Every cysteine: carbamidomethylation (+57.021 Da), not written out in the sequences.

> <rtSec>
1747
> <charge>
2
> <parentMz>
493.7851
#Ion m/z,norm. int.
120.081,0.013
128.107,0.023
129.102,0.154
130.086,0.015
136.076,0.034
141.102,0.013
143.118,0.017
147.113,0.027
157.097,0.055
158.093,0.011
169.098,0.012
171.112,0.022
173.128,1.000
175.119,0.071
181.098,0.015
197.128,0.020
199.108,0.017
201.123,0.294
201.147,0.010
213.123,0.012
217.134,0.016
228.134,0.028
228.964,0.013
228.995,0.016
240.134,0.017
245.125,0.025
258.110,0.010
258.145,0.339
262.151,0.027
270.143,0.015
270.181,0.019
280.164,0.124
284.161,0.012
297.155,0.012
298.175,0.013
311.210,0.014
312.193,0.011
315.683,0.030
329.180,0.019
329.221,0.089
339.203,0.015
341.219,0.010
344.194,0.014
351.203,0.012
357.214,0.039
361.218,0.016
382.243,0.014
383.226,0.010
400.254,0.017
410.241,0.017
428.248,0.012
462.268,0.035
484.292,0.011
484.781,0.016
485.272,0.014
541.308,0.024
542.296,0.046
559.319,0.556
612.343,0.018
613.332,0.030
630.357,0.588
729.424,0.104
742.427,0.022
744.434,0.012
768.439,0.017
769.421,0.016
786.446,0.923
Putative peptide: SLGVAPTVSR
Chance of being right: 0.99
Formula: C42H75N13O14
Monoisotopic mass: 985.5556 Da
Matched intensity: 93%
Backbone bonds with an ion: 8 of 9
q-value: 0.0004
Precursor neutral mass: 985.556 Da
Identified fragments:
129.102	int GV-CO
141.102	int AP-CO
143.118	int LG-CO
157.097	int GV
158.093	y1-NH3
169.098	int AP
171.112	int LG
173.128	a2
175.119	y1
181.098	int PT-H2O
199.108	int PT
201.123	b2
228.134	int GVA
240.134	b3-H2O
245.125	y2-NH3
258.145	b3
262.151	y2
270.143	int APT
270.181	int LGV
280.164	y5++
298.175	int PTV
315.683	y6++
329.221	a4
339.203	b4-H2O
341.219	int LGVA
344.194	y3-NH3
357.214	b4
361.218	y3
400.254	a5
410.241	b5-H2O
428.248	b5
462.268	y4
484.781	prec-H2O++
485.272	prec-NH3++
541.308	y5-H2O
542.296	y5-NH3
559.319	y5
612.343	y6-H2O
613.332	y6-NH3
630.357	y6
729.424	y7
768.439	y8-H2O
769.421	y8-NH3
786.446	y8

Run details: Conditions of this sample: organism: Metallosphaera javensis and Candidatus Micrarchaeota ARM-1; material: whole cells; treatment: co-culture with symbiont ARM-1. The digesting enzyme was trypsin. Acquired on Orbitrap Exploris 480 with HCD.